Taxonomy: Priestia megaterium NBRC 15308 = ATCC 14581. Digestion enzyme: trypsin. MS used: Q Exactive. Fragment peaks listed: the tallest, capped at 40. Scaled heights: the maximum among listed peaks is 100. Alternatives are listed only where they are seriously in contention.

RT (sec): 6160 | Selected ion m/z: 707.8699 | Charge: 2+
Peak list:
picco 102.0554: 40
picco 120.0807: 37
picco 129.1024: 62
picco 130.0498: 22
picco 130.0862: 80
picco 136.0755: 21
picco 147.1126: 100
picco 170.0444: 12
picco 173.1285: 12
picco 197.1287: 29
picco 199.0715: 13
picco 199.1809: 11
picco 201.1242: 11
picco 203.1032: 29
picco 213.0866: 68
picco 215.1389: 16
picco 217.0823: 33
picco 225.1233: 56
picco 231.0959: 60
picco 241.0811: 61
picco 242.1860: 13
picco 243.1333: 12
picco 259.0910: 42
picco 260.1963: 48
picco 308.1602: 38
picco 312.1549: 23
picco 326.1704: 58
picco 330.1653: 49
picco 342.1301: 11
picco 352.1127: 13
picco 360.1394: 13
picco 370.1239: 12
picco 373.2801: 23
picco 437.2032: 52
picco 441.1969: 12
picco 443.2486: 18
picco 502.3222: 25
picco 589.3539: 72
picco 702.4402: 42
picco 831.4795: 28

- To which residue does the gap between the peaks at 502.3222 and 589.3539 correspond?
  A residue mass of 87.0320, that of serine (S), matches the observed gap of 87.0317.

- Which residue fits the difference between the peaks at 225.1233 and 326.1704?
  Observed difference: 101.0471. Matching residue: threonine (T). Residue mass: 101.0477.

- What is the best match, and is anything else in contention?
  [Gln->pyro-Glu]-QLTEEELSEIIK 0.99

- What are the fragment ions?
  immonium E 102.0554, y1-H2O 129.1024, y1-NH3 130.0862, y1 147.1126, internal LS-CO 173.1285, a2 197.1287, internal SE-H2O 199.0715, internal LS 201.1242, internal TE-CO 203.1032, internal TE-H2O 213.0866, internal LT 215.1389, internal SE 217.0823, b2 225.1233, internal TE 231.0959, internal EE-H2O 241.0811, y2-H2O 242.1860, internal EL 243.1333, internal EE 259.0910, y2 260.1963, b3-H2O 308.1602, internal ELS-H2O 312.1549, b3 326.1704, internal ELS 330.1653, internal TEE-H2O 342.1301, internal TEE 360.1394, y3 373.2801, b4-H2O 437.2032, internal LSEI 443.2486, y4 502.3222, y5 589.3539, y6 702.4402, y7 831.4795

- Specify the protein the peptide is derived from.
  GatB/YqeY domain-containing protein (BG04_1551, A0A0B6AIX5), residues 93 to 104.

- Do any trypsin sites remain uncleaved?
  No missed cleavages.